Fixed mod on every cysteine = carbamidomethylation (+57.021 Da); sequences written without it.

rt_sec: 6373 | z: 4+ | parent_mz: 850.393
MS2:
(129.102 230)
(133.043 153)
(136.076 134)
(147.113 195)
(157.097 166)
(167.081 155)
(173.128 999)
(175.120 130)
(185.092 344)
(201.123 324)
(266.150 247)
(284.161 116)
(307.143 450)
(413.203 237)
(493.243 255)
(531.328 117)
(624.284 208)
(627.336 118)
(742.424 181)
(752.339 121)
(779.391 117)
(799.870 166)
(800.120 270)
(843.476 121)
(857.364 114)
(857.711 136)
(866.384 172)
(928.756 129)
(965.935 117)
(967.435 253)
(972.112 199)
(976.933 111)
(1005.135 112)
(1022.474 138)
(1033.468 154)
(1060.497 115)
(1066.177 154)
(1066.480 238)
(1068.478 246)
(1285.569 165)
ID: SLPSVETLGCTSVICSDKTGTLTTNQMSVCK and an aluminium ion in place of three protons (+23.958 Da), position not fixed by the fragments
Confidence: 40%
Also possible: other (60%)
Labelled peaks: y1 = 147.113 | y2 = 307.143 | y4 = 493.243 | y5 = 624.284 | y6 = 752.339 | y7 = 866.384 | y8 = 967.435 | y17²⁺ = 965.935 | y18²⁺ = 1022.474 | b2 = 201.123 | y1-H2O = 129.102 | a2 = 173.128 | internal-PS-CO = 157.097 | internal-PS-H2O = 167.081 | internal-PS = 185.092 | internal-PSV-H2O = 266.150 | internal-PSV = 284.161 | immonium C(cam) = 133.043

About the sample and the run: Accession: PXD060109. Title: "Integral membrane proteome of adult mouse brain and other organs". The sample comes from Mus musculus. Protease used: trypsin.